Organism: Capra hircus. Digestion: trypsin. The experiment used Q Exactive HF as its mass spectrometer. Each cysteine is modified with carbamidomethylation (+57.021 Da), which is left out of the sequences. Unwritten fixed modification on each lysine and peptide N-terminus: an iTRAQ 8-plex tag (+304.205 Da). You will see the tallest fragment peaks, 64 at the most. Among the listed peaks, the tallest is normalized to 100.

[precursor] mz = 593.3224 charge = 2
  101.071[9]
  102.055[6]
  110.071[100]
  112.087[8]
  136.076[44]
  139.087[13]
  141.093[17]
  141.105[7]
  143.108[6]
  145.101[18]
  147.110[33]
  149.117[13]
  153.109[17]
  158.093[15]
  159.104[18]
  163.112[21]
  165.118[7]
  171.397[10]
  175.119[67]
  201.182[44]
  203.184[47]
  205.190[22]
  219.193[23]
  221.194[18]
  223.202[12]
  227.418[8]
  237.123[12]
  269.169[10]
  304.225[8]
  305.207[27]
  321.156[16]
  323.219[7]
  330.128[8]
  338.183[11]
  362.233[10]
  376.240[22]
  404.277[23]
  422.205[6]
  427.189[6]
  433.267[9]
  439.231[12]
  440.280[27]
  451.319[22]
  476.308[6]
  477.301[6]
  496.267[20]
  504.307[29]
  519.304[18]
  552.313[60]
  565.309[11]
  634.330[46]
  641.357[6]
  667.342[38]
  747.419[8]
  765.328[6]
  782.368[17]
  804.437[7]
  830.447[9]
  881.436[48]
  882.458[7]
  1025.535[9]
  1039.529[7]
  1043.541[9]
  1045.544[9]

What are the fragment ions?
112.087 = R-NH3 immonium | 136.076 = Y immonium | 158.093 = y1-NH3 | 175.119 = y1 | 321.156 = y2-NH3 | 338.183 = y2 | 404.277 = b1 | 422.205 = y3-NH3 | 439.231 = y3 | 519.304 = b2 | 552.313 = y4 | 634.330 = b3 | 667.342 = y5 | 747.419 = b4 | 765.328 = y6-NH3 | 782.368 = y6 | 830.447 = b5-H2O

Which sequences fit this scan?
  VDN[+0.9840]LTYR (prob. 99%)

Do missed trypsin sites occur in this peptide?
None present.

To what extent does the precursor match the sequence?
The computed m/z is 593.3245; the error is therefore -3.5 ppm.

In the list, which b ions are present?
b1, b2, b3 and b4.